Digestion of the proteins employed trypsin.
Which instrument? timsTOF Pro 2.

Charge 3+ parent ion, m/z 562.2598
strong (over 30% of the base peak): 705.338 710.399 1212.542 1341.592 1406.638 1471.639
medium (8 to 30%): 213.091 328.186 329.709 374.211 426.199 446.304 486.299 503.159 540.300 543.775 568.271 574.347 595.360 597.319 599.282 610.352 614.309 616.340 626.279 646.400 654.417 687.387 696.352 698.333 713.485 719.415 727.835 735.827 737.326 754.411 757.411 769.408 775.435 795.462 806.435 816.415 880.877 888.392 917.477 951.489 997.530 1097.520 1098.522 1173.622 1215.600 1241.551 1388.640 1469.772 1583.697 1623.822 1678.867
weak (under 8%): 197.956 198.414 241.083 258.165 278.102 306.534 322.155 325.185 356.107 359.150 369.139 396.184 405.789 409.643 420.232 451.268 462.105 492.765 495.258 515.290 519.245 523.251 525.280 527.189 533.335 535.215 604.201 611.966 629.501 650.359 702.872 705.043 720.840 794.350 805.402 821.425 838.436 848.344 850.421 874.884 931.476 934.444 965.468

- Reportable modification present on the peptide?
  Yes, the peptide is modified: oxidation on M12.

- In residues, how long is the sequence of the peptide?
  Length: 13 residues.

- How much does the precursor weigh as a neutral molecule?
  1683.758 Da; that is (m/z − 1.00728) times 3.

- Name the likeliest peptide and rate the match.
  TLEEDEEELFKM(+15.99)R
Posterior probability: 99%

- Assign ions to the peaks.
  322.155: y2; 420.232: y6 2+; 597.319: y4; 646.400: y5-CH4SO; 710.399: y5; 735.827: y11 2+; 821.425: y6-H2O; 1097.520: y8; 1098.522: y8 isotope; 1212.542: y9; 1341.592: y10; 1406.638: y11-CH4SO; 1583.697: y12

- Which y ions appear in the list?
  y2, y4, y5, y6, y8, y9, y10, y11 and y12.

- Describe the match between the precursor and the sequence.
  That is an error of -5.1 ppm, since the calculated m/z is 562.2627.